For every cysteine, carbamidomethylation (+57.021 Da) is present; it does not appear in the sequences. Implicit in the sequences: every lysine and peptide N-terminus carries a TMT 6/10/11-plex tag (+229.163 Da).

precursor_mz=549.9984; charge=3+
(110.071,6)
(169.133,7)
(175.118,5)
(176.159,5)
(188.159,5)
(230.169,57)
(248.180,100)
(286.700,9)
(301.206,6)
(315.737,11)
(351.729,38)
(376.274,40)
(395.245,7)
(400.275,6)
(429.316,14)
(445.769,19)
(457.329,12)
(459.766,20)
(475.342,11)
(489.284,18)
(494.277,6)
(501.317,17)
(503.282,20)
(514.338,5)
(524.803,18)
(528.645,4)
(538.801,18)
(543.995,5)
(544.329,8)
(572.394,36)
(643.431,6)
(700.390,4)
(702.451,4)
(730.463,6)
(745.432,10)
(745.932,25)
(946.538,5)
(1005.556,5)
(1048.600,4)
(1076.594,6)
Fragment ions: cleaved tag 230.169 | y3^2 286.700 | b2^2 351.729 | y1 376.274 | b3^2 395.245 | y2-18 457.329 | b4^2 459.766 | y2 475.342 | b5-18^2 494.277 | b5^2 503.282 | b6^2 538.801 | parent-18^3 543.995 | parent-18^3 M+1 544.329 | y3 572.394 | y4 643.431 | b2 702.451 | y5 730.463 | y7 946.538 | b5 1005.556 | a6 1048.600 | b6 1076.594
Candidate peptides:
1. KDSESAPVK (prob. 0.99)
Modifications: only the fixed ones | Calculated monoisotopic mass: 1646.9812 Da | Mass error: -4.7 ppm | Bond coverage: 7 of 8 | Source protein: SWI/SNF complex subunit SMARCC2 (Smarcc2, Q6PDG5) | Position in protein: 365-373 | Species: Mus musculus | Measured neutral mass: 1646.973 Da | Order not shown by the fragments: K1-D2

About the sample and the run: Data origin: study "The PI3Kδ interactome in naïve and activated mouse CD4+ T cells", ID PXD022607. Sample: Mus musculus. The sample: material: CD4+ T cell blasts; extract: streptavidin affinity purification; mixed: p110δ-AviTag vs control pull-down, unstimulated vs TCR-stimulated. The sample was digested using trypsin. For these measurements the instrument was Q Exactive Plus and fragmentation was done by HCD.